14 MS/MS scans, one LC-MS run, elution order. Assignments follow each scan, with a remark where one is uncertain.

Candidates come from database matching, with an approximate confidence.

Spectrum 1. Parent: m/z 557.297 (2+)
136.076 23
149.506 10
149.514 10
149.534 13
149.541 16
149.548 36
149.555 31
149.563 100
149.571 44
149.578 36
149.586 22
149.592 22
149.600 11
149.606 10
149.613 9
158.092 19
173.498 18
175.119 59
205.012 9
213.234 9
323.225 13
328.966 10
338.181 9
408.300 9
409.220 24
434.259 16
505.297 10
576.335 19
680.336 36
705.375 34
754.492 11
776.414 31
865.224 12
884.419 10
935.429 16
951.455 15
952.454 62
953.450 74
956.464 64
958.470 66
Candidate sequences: {"(+304.21)-EAAEAYR": "confident, 99%"}
Modified residues: a TMTpro tag on the N-terminus
Intensity explained: 27%
Cleavages seen: 6 of 6
Peak annotations: 175.119 y1, 338.181 y2, 409.220 y3, 680.336 y6, 434.259 b1, 505.297 b2, 576.335 b3, 705.375 b4, 776.414 b5, 158.092 y1-NH3, 136.076 Y immonium

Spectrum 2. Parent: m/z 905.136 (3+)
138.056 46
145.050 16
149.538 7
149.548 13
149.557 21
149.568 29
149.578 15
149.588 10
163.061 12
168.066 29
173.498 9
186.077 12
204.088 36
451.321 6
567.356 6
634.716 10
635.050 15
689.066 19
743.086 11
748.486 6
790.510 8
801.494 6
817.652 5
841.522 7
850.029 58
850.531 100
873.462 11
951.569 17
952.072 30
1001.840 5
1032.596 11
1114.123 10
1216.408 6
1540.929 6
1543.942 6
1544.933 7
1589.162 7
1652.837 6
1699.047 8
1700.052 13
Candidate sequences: unassigned

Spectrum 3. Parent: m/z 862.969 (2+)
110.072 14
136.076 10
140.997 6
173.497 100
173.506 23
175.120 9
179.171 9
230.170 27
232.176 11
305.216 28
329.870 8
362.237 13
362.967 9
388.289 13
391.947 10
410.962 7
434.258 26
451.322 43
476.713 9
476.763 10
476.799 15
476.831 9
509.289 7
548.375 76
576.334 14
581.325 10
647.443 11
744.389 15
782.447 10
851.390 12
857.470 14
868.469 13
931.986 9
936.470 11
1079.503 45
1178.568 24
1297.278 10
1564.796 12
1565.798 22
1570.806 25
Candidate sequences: {"(+304.21)-EFYLSNSEK(+304.21)": "leaning, 75%"}
Peak annotations: 451.322 y1, 868.469 y5, 434.258 b1, 581.325 b2, 744.389 b3, 857.470 b4, 136.076 Y immonium, 305.216 intact tag

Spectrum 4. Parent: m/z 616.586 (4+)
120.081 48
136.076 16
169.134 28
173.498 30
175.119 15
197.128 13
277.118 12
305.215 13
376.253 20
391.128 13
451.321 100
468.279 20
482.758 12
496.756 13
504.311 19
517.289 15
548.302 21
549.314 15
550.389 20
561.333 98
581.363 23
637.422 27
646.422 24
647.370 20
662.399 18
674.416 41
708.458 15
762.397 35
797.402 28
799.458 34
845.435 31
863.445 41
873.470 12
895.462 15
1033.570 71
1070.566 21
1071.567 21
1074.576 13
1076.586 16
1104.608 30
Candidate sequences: {"(+304.21)-AQGLPVTC(+57.02)EVAPHHLFLNR": "confident, 99%"}
Modified residues: a TMTpro tag on the N-terminus and carbamidomethylation on C8
Intensity explained: 52%
Cleavages seen: 11 of 18
Peak annotations: 175.119 y1, 549.314 y4, 662.399 y5, 799.458 y6, 1033.570 y8, 517.289 y8^2, 1104.608 y9, 797.402 y13^2, 895.462 y15^2, 376.253 b1, 504.311 b2, 561.333 b3, 674.416 b4, 646.422 a4, 169.134 int PV-CO, 197.128 int PV, 391.128 int TC(+57.02)E, 120.081 F immonium, 305.215 intact tag

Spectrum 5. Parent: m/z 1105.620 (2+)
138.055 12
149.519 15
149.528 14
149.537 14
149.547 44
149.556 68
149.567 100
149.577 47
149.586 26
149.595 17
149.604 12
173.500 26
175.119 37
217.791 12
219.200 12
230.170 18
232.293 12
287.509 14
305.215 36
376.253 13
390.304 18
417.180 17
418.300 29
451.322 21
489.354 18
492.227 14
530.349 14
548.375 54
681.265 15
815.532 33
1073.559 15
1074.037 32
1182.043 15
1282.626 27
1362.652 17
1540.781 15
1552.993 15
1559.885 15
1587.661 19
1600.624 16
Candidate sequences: {"(+304.21)-AFEGQTNTEIPGLPK(+304.21)": "fairly confident, 90%"}
Modified residues: a TMTpro tag on the N-terminus and a TMTpro tag on K15
Intensity explained: 19%
Cleavages seen: 5 of 14
Peak annotations: 451.322 y1, 548.375 y2, 815.532 y5, 376.253 b1, 1282.626 b9, 305.215 intact tag

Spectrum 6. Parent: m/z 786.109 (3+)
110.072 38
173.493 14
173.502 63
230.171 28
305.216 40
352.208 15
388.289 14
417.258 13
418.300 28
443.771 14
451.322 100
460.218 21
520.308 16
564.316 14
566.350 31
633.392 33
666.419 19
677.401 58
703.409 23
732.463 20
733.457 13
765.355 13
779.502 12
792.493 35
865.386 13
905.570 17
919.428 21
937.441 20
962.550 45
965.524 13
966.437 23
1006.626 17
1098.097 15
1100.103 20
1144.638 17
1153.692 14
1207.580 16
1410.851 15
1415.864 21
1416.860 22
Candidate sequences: {"(+304.21)-C(+57.02)VLPQLELHPGLEDK(+304.21)": "fairly confident, 90%"}
Modified residues: a TMTpro tag on the N-terminus, carbamidomethylation on C1 and a TMTpro tag on K15
Intensity explained: 35%
Cleavages seen: 6 of 14
Peak annotations: 451.322 y1, 566.350 y2, 962.550 y6, 564.316 b2, 677.401 b3, 1144.638 b7, 110.072 H immonium, 305.216 intact tag

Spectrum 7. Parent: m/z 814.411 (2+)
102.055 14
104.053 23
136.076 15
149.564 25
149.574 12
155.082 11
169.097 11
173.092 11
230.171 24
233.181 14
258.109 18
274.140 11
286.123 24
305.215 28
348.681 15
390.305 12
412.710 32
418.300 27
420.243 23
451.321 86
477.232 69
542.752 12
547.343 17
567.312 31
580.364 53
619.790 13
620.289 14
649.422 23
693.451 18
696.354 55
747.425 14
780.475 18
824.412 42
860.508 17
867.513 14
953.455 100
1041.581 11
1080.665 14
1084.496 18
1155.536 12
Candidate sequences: {"(+304.21)-VDEVLYEDSPAS": "fairly confident, 90%"}
Modified residues: a TMTpro tag on the N-terminus
Intensity explained: 10%
Cleavages seen: 3 of 11
Peak annotations: 274.140 y3, 747.425 b4, 860.508 b5, 102.055 E immonium, 136.076 Y immonium, 305.215 intact tag

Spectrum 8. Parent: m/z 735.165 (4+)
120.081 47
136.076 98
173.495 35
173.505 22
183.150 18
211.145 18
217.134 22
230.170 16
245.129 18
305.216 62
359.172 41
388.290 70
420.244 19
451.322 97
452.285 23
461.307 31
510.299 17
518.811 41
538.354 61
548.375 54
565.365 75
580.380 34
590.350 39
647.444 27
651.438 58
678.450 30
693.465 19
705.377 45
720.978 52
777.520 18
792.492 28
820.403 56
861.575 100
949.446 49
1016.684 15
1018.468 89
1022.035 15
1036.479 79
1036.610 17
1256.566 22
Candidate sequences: {"(+304.21)-DGIDDESYGQIFK(+304.21)PIISK(+304.21)": "confident, 99%"}
Modified residues: a TMTpro tag on the N-terminus, a TMTpro tag on K13 and a TMTpro tag on K18
Intensity explained: 66%
Cleavages seen: 15 of 17
Peak annotations: 451.322 y1, 538.354 y2, 651.438 y3, 861.575 y5, 647.444 y6^2, 720.978 y7^2, 777.520 y8^2, 580.380 y10^3, 420.244 b1, 590.350 b3, 705.377 b4, 820.403 b5, 949.446 b6, 1036.479 b7, 1256.566 b9, 1018.468 b7-H2O, 183.150 int PI-CO, 211.145 int PI, 693.465 int IFK(+304.21), 120.081 F immonium, 136.076 Y immonium, 305.216 intact tag

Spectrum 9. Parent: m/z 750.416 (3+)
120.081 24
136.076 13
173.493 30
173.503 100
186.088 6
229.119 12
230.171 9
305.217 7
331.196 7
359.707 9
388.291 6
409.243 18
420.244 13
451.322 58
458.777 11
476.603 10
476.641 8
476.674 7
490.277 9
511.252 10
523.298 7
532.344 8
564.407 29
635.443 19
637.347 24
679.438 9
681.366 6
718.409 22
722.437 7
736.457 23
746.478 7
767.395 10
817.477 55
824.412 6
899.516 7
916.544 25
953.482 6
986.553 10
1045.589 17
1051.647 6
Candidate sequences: {"(+304.21)-LNEGVVEFASYGDLK(+304.21)": "confident, 99%"}
Modified residues: a TMTpro tag on the N-terminus and a TMTpro tag on K15
Intensity explained: 48%
Cleavages seen: 11 of 14
Peak annotations: 451.322 y1, 564.407 y2, 679.438 y3, 736.457 y4, 899.516 y5, 986.553 y6, 532.344 b2, 718.409 b4, 817.477 b5, 916.544 b6, 1045.589 b7, 229.119 int VE, 120.081 F immonium, 136.076 Y immonium, 305.217 intact tag

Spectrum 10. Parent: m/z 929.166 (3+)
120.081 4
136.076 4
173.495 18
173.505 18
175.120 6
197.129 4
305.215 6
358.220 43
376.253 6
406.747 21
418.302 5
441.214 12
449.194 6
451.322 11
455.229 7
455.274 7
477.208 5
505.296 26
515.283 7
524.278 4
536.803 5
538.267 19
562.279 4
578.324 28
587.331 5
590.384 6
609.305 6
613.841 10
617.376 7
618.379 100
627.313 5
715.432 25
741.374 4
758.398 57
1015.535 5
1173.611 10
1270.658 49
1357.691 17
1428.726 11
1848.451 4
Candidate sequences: {"(+304.21)-AELPPPYTAIASPGTSGIPVINC(+57.02)R": "confident, 99%"}
Modified residues: a TMTpro tag on the N-terminus and carbamidomethylation on C23
Intensity explained: 60%
Cleavages seen: 13 of 23
Peak annotations: 175.120 y1, 449.194 y3, 562.279 y4, 758.398 y6, 1015.535 y9, 1173.611 y11, 1270.658 y12, 1357.691 y13, 1428.726 y14, 376.253 b1, 505.296 b2, 618.379 b3, 715.432 b4, 741.374 y6-NH3, 590.384 a3, 197.129 int PV, 455.229 int PPPY, 627.313 int PPPYTA, 136.076 Y immonium, 305.215 intact tag

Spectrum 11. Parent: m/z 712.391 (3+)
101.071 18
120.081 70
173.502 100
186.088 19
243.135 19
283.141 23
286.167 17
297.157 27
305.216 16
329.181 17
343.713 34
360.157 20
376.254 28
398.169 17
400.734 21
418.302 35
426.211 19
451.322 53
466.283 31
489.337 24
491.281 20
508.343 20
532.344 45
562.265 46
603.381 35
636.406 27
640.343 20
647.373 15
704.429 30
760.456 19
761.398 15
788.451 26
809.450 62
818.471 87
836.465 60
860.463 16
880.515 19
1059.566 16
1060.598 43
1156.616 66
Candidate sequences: {"(+304.21)-AFTGQVAPAQVLEALC(+57.02)R": "fairly confident, 90%"}
Modified residues: a TMTpro tag on the N-terminus and carbamidomethylation on C16
Intensity explained: 26%
Cleavages seen: 6 of 16
Peak annotations: 761.398 y6, 860.463 y7, 1059.566 y9, 1156.616 y10, 376.254 b1, 809.450 b5, 297.157 int PAQ, 101.071 Q immonium, 120.081 F immonium, 305.216 intact tag

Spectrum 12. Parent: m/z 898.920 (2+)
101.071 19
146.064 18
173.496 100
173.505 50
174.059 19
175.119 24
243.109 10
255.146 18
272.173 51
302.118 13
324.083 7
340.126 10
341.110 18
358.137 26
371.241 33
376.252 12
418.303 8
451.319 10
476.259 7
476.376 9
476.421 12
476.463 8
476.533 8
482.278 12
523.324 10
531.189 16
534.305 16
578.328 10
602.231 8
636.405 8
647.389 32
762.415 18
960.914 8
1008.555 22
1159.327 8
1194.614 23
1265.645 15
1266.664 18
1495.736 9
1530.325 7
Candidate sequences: {"(+42.01)-MSEAAAQYNPEPPPPR": "tentative, 50%"}
Peak annotations: 175.119 y1, 272.173 y2, 174.059 b1, 255.146 y2-NH3, 146.064 a1, 101.071 Q immonium

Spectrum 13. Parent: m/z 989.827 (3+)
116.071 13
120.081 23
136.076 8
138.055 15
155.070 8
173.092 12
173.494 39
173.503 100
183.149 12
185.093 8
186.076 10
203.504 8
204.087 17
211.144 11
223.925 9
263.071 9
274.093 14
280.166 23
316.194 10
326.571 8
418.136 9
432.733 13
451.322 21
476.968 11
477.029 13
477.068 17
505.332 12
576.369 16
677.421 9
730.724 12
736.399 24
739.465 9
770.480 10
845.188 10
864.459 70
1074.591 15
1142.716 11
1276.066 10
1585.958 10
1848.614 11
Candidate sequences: {"(+304.21)-SLAC(+57.02)QPISFAGFGAEQEDLEGLGLGP": "fairly confident, 90%"}
Modified residues: a TMTpro tag on the N-terminus and carbamidomethylation on C4
Intensity explained: 28%
Cleavages seen: 7 of 25
Peak annotations: 116.071 y1, 173.092 y2, 505.332 b2, 576.369 b3, 736.399 b4, 864.459 b5, 1074.591 b7, 120.081 F immonium

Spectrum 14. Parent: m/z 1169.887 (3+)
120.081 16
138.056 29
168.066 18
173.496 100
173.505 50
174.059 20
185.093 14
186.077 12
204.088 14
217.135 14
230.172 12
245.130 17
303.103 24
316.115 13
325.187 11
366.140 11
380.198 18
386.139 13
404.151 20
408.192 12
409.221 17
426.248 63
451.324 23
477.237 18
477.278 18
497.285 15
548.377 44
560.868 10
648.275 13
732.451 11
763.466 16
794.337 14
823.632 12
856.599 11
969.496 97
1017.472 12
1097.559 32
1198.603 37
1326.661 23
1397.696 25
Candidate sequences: {"(+42.01)-METPFYGEEALSGLAAGASSVAGATGAPGGGGFAPPGR": "fairly confident, 90%"}
Modified residues: acetylation on the N-terminus
Intensity explained: 50%
Cleavages seen: 11 of 37
Peak annotations: 426.248 y4, 497.285 y5, 969.496 y11, 1097.559 y13, 1198.603 y14, 1326.661 y16, 1397.696 y17, 174.059 b1, 303.103 b2, 404.151 b3, 648.275 b5, 409.221 y4-NH3, 386.139 b3-H2O, 217.135 int PF-CO, 245.130 int PF, 316.115 int GEE, 408.192 int PFY, 120.081 F immonium

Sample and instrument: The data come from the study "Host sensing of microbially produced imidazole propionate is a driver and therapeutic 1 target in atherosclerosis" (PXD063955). The sample was prepared from Mus musculus. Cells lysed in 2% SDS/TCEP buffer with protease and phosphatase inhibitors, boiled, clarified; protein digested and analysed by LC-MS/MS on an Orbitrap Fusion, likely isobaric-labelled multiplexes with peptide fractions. Proteolysis was carried out with trypsin. The fragmentation method was HCD, and the measurements were made on Orbitrap Fusion.